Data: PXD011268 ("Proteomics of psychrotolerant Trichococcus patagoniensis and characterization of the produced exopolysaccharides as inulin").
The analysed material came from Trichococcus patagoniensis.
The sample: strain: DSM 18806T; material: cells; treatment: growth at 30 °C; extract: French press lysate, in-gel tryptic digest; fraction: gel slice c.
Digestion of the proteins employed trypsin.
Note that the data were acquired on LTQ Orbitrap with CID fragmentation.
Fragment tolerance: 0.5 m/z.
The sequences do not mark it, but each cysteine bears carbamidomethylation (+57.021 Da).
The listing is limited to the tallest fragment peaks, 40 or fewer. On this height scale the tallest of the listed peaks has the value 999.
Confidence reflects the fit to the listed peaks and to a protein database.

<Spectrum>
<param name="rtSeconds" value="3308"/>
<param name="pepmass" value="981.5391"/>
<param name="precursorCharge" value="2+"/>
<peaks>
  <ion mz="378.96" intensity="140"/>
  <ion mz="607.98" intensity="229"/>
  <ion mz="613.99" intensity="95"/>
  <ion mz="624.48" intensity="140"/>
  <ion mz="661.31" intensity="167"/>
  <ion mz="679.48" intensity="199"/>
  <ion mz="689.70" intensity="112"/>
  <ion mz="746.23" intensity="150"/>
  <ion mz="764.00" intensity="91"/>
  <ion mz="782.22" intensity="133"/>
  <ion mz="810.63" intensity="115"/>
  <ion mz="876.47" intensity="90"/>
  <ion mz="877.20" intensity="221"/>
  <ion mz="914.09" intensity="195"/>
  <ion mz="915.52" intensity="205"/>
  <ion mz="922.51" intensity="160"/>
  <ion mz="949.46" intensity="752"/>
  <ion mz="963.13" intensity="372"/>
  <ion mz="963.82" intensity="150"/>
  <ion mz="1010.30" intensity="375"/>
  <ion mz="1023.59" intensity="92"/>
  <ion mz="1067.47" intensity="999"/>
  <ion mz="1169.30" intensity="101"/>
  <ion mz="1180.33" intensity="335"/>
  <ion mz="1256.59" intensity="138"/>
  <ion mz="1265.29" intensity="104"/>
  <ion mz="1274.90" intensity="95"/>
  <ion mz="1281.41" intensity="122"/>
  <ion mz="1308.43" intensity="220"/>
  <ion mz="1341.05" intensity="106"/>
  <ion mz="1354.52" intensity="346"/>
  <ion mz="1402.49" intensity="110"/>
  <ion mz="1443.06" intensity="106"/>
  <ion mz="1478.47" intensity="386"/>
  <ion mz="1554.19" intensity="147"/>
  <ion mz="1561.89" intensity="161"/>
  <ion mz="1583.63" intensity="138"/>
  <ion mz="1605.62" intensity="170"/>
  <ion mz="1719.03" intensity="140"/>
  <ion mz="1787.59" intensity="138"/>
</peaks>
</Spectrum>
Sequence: TLGVIGLGAIGAM[Oxidation]LANDGFR (confidence 0.90)
Modifications: oxidation on M13 | Chemical formula: C86H144N24O26S | Calculated mass: 1961.0404 Da | Mass error: +11.8 ppm | Protein match: D-3-phosphoglycerate dehydrogenase (C8U37_105167, A0A2T5IN82)
Ions assigned:
378.96	y3+
607.98	y5+
1010.30	y9+
1067.47	y10+
1180.33	y11+
1308.43	y13+
1478.47	y15+
782.22	b9+
1354.52	b15+
1583.63	b17+
1787.59	b19+